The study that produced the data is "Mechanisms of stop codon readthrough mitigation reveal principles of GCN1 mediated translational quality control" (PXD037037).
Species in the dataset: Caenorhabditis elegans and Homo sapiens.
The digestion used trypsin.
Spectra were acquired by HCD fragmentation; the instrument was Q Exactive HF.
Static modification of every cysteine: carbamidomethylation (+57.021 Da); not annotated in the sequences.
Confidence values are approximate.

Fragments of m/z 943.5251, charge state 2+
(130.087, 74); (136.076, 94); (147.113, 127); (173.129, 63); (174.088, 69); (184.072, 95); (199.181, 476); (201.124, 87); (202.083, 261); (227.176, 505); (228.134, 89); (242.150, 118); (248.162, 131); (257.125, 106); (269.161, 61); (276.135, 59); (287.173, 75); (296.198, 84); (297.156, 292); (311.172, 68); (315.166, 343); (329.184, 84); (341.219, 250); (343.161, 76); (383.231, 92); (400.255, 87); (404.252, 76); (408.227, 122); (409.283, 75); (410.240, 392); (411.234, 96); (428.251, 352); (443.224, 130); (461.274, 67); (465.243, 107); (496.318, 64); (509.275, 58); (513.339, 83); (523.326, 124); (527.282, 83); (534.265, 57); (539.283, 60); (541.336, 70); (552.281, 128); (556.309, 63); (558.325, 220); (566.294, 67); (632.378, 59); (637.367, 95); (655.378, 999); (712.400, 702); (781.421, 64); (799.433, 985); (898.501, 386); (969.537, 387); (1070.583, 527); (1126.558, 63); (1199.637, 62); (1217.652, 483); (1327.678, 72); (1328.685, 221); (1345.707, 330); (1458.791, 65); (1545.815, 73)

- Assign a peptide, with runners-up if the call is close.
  {"LINSLQFTAVSGPPGGVTK": "secure"}

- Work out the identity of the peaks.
  655.378 -> y7, 799.433 -> y9, 712.400 -> y8, 1070.583 -> y12, 227.176 -> b2, 1217.652 -> y13, 199.181 -> a2, 410.240 -> b4-H2O, 969.537 -> y11, 898.501 -> y10, 428.251 -> b4, 315.166 -> internal INS, 1345.707 -> y14, 297.156 -> internal INS-H2O, 202.083 -> internal NS, 341.219 -> b3, 1328.685 -> y14-NH3, 558.325 -> y6, 248.162 -> y2, 443.224 -> internal NSLQ, 147.113 -> y1, 523.326 -> b5-H2O, 408.227 -> internal PPGGV, 242.150 -> internal LQ, 637.367 -> y7-H2O, 184.072 -> internal NS-H2O, 228.134 -> internal IN, 201.124 -> internal SL, 400.255 -> a4, 329.184 -> internal SLQ, 527.282 -> y12-NH3^2, 513.339 -> a5, 404.252 -> y4, 130.087 -> y1-NH3, 541.336 -> b5, 174.088 -> internal NS-CO, 311.172 -> internal PGGV, 461.274 -> y5, 1458.791 -> y15, 781.421 -> y9-H2O, 173.129 -> internal SL-CO, 1199.637 -> y13-H2O, 276.135 -> internal QF, 509.275 -> internal PPGGVT

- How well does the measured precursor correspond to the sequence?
  The m/z should be 943.5227 in theory, so the error is +2.5 ppm.

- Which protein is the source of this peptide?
  Putative phospholipase B-like 1 (Y37D8A.2, Q9XWV2, Caenorhabditis elegans), residues 498 to 516.